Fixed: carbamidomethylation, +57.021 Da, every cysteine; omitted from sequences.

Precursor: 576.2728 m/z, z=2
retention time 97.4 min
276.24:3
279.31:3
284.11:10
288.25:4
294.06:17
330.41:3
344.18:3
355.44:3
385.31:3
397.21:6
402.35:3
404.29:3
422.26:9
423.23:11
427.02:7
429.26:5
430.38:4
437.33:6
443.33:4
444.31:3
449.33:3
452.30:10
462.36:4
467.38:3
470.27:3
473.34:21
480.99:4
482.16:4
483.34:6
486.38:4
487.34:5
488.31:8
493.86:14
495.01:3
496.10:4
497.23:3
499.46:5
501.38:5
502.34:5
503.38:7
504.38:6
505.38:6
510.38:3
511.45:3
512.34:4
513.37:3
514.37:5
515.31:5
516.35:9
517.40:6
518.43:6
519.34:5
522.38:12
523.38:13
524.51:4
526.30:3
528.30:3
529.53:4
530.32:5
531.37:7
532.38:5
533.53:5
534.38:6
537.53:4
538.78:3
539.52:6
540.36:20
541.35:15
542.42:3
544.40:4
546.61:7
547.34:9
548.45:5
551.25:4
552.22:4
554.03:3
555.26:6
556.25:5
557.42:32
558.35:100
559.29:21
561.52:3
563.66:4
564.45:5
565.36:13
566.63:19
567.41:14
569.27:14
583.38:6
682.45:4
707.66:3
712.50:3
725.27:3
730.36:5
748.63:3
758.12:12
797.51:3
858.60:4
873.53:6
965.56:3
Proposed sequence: SVPADIFQM(ox)Q
Match confidence: high
Calculated monoisotopic mass: 1150.5329 Da; Precursor error: -1.6 ppm; Explained intensity: 12%; Bond coverage: 5 of 9; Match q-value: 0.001; Protein: Fibulin-5 (FBLN5, Q9UBX5); Protein's organism: Homo sapiens; Precursor neutral mass: 1150.531 Da; Residues the ladder does not order: S1-P3, A4-D5, M9-Q10
Peak assignments:
b3	284.11
y2	294.06
y3	422.26
b5-18	452.30
b5	470.27
b6-18	565.36
y4	569.27
b6	583.38
b7	730.36

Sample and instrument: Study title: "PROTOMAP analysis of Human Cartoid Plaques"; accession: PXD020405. The sample is from Homo sapiens. Experimental condition: material: carotid atherosclerotic plaque tissue; clinical group: carotid atherosclerosis; method: SDS-PAGE in-gel tryptic digest, label-free LC-MS/MS; fraction: gel band 9. Digestion protease: trypsin. Fragmentation technique: CID. MS2 resolution: low (0.5 m/z tolerance).